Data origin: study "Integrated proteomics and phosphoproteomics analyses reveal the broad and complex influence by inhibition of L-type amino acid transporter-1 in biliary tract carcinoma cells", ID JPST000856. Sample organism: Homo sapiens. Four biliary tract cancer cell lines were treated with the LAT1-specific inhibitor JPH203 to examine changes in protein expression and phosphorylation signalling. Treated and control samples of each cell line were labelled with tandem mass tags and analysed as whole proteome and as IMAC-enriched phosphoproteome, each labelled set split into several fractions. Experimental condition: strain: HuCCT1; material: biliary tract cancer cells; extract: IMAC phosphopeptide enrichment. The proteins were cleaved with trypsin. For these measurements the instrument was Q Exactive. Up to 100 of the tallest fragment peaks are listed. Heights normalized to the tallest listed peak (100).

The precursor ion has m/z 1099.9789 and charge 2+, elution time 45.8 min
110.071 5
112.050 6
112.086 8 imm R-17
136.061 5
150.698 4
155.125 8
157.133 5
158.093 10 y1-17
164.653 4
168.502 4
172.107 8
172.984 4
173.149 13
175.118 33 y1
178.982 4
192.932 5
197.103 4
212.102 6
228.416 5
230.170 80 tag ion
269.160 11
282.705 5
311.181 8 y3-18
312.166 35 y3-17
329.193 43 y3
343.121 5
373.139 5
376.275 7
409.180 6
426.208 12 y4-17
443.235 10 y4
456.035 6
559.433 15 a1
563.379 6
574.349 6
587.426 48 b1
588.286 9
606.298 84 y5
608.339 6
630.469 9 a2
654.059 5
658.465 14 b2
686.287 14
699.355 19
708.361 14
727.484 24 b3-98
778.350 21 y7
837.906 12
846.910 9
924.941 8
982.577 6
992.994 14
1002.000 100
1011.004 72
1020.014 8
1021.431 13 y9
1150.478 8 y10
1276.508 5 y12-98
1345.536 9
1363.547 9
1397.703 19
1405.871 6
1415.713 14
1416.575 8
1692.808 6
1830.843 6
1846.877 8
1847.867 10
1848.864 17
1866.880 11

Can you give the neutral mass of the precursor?
Computed: 2197.943 Da. Method: (m/z − 1.00728) × 2.

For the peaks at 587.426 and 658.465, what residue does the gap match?
Taking the difference yields 71.039, in agreement with alanine (A), residue mass 71.037.

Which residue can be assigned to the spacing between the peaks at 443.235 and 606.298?
Observed difference: 163.063. Matching residue: tyrosine (Y). Residue mass: 163.063.

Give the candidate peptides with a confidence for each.
- (+229.16)-K(+229.16)AS(+79.97)GS(+79.97)ENEGDYNPGR | very high, 99%

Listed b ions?
b1 and b2.

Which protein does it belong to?
DNA topoisomerase 2-beta (TOP2B, Q02880), residues 1548 to 1562.

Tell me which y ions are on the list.
y1, y3, y4, y5, y7, y9 and y10.

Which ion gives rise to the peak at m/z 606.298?
The signal at m/z 606.298 corresponds to y5, namely the last 5 residues (YNPGR), charge 1+.